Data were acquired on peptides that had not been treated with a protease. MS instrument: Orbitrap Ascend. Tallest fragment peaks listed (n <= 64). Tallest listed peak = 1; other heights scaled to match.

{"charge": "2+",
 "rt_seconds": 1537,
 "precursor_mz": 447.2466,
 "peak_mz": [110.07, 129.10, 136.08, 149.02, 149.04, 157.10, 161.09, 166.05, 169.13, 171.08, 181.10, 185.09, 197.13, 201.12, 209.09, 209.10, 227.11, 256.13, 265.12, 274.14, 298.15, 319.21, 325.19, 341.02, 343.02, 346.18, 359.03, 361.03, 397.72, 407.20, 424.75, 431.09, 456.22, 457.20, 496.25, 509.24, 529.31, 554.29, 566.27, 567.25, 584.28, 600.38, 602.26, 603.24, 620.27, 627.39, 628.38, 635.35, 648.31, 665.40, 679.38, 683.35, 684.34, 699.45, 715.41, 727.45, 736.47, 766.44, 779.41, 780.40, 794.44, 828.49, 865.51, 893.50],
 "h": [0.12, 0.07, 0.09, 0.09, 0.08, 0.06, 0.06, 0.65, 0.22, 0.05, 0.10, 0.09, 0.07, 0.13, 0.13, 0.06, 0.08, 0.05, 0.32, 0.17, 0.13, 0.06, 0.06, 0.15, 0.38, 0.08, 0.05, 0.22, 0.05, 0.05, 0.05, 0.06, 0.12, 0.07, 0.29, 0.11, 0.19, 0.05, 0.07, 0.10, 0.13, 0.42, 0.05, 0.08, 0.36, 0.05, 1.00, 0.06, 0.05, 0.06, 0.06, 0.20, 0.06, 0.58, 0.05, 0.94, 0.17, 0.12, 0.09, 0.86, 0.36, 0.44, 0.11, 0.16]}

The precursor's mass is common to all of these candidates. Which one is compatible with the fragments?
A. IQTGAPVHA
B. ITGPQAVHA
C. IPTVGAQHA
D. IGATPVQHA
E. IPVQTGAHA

The answer is E.

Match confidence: 99%
Explained peaks: 780.40 = y8+; 683.35 = y7+; 298.15 = y3+; 584.28 = y6+; 110.07 = imm H; 456.22 = y5+; 567.25 = y6-NH3+; 227.11 = y2+; 566.27 = y6-H2O+; 209.10 = y2-H2O+